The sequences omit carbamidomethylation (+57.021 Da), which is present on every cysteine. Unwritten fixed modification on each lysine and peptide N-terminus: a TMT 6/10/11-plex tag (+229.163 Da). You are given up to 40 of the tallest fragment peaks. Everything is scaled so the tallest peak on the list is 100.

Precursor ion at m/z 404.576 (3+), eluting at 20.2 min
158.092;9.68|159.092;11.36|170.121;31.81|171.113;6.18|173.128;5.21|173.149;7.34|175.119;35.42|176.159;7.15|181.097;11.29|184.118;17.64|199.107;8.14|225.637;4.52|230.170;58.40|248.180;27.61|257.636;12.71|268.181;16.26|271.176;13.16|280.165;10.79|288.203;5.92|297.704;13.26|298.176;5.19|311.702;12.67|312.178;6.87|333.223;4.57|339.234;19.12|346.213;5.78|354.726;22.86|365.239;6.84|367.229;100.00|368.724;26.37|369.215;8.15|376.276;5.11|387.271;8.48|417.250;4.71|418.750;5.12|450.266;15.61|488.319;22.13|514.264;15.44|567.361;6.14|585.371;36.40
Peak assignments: 175.119 -> y1 +R | 288.203 -> y2 +L | 387.271 -> y3 +V | 488.319 -> y4 +T | 585.371 -> y5 +P | 367.229 -> b1 +H | 184.118 -> b1^2 | 514.264 -> b2 +M(+15.99) | 257.636 -> b2^2 | 158.092 -> y1-NH3 | 271.176 -> y2-NH3 | 567.361 -> y5-H2O | 450.266 -> b2-CH4SO | 339.234 -> a1 | 171.113 -> int. PT-CO | 181.097 -> int. PT-H2O | 199.107 -> int. PT | 280.165 -> int. PTV-H2O | 298.176 -> int. PTV | 230.170 -> tag ion
Best match: HM(+15.99)LPTVLR [almost certain, 99%]
PTMs: oxidation on M2; Molecular formula: C51[13C]4H95N14[15N]O13S; Calculated mass: 1210.7059 Da; Backbone bonds with an ion: 7 of 7; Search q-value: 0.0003; Stretches of unproven order: none

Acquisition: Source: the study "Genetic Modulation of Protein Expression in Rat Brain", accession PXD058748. Sample origin: Rattus norvegicus. Experimental condition: material: whole brain. The peptides come from proteins digested with trypsin. MS instrument: Orbitrap Fusion | fragmentation: HCD.